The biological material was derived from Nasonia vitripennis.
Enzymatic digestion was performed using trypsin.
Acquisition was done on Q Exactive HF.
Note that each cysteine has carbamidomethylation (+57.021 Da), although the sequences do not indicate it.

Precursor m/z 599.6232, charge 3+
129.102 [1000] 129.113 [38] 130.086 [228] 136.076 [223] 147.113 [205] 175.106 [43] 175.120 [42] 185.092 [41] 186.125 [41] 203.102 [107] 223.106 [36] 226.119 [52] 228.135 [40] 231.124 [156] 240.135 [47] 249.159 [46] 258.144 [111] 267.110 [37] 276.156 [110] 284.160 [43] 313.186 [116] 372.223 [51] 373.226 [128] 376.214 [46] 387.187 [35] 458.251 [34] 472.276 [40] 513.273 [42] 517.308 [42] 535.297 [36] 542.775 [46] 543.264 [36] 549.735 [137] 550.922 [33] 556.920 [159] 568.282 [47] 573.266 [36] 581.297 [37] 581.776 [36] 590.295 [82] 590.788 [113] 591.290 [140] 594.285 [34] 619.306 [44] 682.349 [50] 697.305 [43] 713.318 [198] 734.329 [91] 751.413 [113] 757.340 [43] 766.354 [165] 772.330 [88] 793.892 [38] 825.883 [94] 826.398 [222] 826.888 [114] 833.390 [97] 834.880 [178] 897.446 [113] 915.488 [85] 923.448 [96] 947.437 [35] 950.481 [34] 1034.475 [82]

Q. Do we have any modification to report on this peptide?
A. None.

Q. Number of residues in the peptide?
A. Number of residues: 15.

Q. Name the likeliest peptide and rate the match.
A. KHEDFDKAINGHEEK - 99%

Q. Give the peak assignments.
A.
y1-H2O	129.10
y1-NH3	130.09
y1	147.11
y3(2+)	203.10
y2-H2O	258.14
y2	276.16
y3-H2O	387.19
y9(2+)	513.27
b9(2+)	542.78
b10-H2O(2+)	590.79
b10-NH3(2+)	591.29
b11-H2O(2+)	619.31
y6	713.32
y13-H2O(2+)	757.34
y13(2+)	766.35
b6	772.33
b14(2+)	825.88
y7	826.40
y14(2+)	834.88
y8	897.45

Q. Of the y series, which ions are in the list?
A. y1, y2, y3, y6, y7, y8, y9, y13 and y14.